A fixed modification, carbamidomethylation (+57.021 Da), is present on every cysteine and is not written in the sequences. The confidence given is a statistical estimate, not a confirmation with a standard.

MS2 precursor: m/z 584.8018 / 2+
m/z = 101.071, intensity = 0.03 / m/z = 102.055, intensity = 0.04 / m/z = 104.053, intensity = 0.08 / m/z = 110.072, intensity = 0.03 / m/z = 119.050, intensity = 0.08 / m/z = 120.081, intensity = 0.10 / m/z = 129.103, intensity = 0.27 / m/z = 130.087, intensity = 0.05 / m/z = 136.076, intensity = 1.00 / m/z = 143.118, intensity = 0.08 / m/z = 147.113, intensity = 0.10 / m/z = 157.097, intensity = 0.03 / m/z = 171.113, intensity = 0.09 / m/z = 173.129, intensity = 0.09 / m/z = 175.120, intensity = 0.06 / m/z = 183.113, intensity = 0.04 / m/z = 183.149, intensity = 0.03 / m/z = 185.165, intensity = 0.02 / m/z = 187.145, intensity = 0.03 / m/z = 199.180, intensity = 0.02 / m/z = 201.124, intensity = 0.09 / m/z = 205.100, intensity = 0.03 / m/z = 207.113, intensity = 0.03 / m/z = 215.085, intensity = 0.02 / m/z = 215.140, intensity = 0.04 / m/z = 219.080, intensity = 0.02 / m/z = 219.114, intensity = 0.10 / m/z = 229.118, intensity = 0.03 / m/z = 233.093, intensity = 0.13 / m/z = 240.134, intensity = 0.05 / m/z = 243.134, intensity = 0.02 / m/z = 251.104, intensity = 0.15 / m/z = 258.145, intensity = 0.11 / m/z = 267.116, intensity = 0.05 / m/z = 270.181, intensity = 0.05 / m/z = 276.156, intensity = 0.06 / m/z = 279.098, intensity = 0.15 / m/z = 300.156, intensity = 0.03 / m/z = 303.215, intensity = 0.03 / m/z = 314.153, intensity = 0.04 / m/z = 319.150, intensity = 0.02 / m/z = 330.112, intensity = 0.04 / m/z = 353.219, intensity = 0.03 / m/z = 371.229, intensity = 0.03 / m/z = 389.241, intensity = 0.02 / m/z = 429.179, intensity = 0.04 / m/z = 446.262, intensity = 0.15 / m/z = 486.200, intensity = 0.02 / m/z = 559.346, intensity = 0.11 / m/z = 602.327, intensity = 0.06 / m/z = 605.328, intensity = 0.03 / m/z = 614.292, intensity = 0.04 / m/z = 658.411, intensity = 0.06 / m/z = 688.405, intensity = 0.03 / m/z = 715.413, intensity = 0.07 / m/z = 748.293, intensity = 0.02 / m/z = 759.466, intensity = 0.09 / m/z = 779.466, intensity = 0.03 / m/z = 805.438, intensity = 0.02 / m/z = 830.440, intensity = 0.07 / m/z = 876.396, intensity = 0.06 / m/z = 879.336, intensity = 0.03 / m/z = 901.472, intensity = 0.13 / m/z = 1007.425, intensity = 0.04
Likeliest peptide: YDMTVIGIEK, 99%
PTMs: none; Precursor error: +3.8 ppm; Bonds covered: 8 of 9; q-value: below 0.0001
Marked peaks:
m/z 147.113: y1
m/z 276.156: y2
m/z 389.241: y3
m/z 446.262: y4
m/z 559.346: y5
m/z 658.411: y6
m/z 759.466: y7
m/z 279.098: b2
m/z 129.103: y1-H2O
m/z 130.087: y1-NH3
m/z 258.145: y2-H2O
m/z 371.229: y3-H2O
m/z 251.104: a2
m/z 143.118: internal IG-CO
m/z 171.113: internal IG
m/z 173.129: internal TV-CO
m/z 183.113: internal TV-H2O
m/z 201.124: internal TV
m/z 215.140: internal IE-CO
m/z 243.134: internal IE
m/z 270.181: internal VIG
m/z 300.156: internal GIE
m/z 102.055: imm(E)
m/z 104.053: imm(M)
m/z 136.076: imm(Y)

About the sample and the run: Sample details: material: cell pellet. The sample was digested using trypsin. Run on Q Exactive.